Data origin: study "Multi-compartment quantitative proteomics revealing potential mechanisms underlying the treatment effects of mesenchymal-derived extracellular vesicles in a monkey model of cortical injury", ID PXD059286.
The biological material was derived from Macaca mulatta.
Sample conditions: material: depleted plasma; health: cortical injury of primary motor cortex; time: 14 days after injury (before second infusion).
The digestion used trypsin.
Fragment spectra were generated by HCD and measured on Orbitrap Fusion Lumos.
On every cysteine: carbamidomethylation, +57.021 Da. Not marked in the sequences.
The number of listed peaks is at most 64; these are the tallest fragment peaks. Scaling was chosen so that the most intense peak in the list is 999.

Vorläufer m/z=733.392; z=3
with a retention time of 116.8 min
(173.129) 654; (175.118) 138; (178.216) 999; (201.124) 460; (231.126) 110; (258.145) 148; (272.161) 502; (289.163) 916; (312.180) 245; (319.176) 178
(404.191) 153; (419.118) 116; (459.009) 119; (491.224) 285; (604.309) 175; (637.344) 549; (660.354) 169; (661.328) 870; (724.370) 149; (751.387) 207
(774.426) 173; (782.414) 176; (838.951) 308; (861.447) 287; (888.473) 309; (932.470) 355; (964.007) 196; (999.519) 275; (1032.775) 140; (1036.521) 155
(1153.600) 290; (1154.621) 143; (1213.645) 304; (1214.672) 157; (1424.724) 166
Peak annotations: {"y1 +R": 175.118, "y2 +N": 289.163, "y3 +N(+0.98)": 404.191, "y4 +S": 491.224, "y5 +L": 604.309, "y6 +G": 661.328, "y8 +SL": 861.447, "y9 +A": 932.470, "y12 +PAL": 1213.645, "y19++": 964.007, "y20++ +A": 999.519, "b2 +SL": 201.124, "b3 +A": 272.161, "b12": 1153.600, "b14-H2O++": 660.354, "a2": 173.129, "int(VGT)": 258.145}
Ranked matches:
1. SLAVGTFAHTPALASLGLSN(+0.98)NR (prob. 0.95)
Modified residues: deamidation on N20 | Molecular formula: C96H156N28O31 | Monoisotopic mass: 2197.1491 Da | Matched intensity: 58% | Order not shown by the fragments: S1-L2, V4-T10, P11-A12, S15-L16